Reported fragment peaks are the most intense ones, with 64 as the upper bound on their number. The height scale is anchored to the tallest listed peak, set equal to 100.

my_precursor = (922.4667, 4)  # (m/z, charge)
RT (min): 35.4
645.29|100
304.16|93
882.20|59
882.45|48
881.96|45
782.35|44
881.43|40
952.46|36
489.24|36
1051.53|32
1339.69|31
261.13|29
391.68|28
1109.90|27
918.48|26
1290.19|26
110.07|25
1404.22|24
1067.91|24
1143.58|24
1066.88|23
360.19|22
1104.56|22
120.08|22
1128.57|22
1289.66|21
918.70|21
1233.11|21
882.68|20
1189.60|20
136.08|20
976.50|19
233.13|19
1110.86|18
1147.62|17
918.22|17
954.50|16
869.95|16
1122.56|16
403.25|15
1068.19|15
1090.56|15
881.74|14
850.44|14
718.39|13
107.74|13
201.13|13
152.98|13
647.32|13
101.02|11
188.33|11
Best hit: YPVEGTDTFVTVATTRPETLLGDTAVAVHPEDER
Posterior probability: 90%
Other possibilities: -
Mass error: +7.2 ppm
Explained intensity: 61%
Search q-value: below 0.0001
Protein match: Valine--tRNA ligase (valS, A0A4P6HFE9)
Location: 206-239
Neutral mass: 3685.838 Da
Order not shown by the fragments: Y1-P2, G5-T6, D7-V10, T11-V12, A13-R16, E18-T24, P30-D32, E33-R34
Matched peaks:
645.29|100 y5
304.16|93 y2
882.20|59 n/a
882.45|48 n/a
881.96|45 n/a
782.35|44 y6
881.43|40 y7
952.46|36 y8
489.24|36 b4
1051.53|32 y9
1339.69|31 n/a
261.13|29 b2
391.68|28 y6^2+
1109.90|27 y31^3+
918.48|26 b17^2+
1290.19|26 n/a
110.07|25 imm H
1404.22|24 y26-NH3^2+
1067.91|24 n/a
1143.58|24 n/a
1066.88|23 y30^3+
360.19|22 b3
1104.56|22 y10-H2O
120.08|22 imm F
1128.57|22 b32^3+
1289.66|21 y24^2+
918.70|21 n/a
1233.11|21 n/a
882.68|20 n/a
1189.60|20 y22^2+
136.08|20 imm Y
976.50|19 n/a
233.13|19 a2
1110.86|18 n/a
1147.62|17 n/a
918.22|17 parent-NH3^4+
954.50|16 n/a
869.95|16 b16^2+
1122.56|16 y10
403.25|15 n/a
1068.19|15 n/a
1090.56|15 n/a
881.74|14 n/a
850.44|14 n/a
718.39|13 n/a
107.74|13 n/a
201.13|13 internal VT
152.98|13 n/a
647.32|13 b6
101.02|11 n/a
188.33|11 n/a

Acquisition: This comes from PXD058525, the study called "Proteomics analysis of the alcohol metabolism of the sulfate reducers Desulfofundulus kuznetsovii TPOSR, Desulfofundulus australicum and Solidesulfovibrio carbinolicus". Conditions of this sample: material: cells; genotype: wild type; treatment: electron donor: ethanol; dose: 20 mM; medium: sulfate basal medium with cobalt and vitamin B12; time: mid-exponential phase. Proteolytic enzyme: trypsin. Spectra were acquired by HCD fragmentation; the instrument was Orbitrap Exploris 480.